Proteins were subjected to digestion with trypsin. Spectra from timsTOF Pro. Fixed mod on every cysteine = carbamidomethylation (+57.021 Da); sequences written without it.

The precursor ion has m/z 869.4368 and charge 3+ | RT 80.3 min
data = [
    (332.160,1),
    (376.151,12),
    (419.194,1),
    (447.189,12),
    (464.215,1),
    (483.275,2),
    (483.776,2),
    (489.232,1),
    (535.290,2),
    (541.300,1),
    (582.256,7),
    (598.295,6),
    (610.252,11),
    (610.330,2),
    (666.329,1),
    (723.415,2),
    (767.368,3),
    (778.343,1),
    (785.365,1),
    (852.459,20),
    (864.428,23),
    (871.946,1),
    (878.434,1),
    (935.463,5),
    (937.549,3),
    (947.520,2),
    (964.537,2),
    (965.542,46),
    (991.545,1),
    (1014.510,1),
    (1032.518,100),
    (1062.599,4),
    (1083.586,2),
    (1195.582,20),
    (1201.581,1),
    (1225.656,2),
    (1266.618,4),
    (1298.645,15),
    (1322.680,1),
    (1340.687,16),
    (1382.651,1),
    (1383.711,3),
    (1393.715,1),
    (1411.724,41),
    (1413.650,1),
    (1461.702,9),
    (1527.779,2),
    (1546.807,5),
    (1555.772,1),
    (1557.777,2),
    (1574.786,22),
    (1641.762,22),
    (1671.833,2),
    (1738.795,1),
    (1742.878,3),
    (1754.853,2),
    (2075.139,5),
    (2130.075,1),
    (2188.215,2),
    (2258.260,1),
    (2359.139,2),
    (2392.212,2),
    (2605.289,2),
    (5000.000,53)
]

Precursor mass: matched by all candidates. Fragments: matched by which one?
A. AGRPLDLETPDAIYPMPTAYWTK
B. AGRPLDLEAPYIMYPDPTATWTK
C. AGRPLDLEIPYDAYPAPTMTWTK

C

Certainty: almost certain, 99%
Interpreted peaks: y4 = 535.290, y5 = 666.329, y6 = 767.368, y7 = 864.428, y8 = 935.463, y9 = 1032.518, y10 = 1195.582, y10^2 = 598.295, y11 = 1266.618, y14 = 1641.762, y15 = 1754.853, b6 = 610.330, b7 = 723.415, b8 = 852.459, b9 = 965.542, b9^2 = 483.275, b10 = 1062.599, b11 = 1225.656, b12 = 1340.687, b13 = 1411.724, b14 = 1574.786, b15 = 1671.833, b16 = 1742.878, b16^2 = 871.946, b21 = 2359.139, y9-H2O = 1014.510, b12-H2O = 1322.680, b13-H2O = 1393.715, a9 = 937.549, int(AYP) = 332.160, int(PYD) = 376.151, int(PYDA) = 447.189, int(IPYD) = 489.232, int(PYDAY) = 610.252, b9^2 13C = 483.776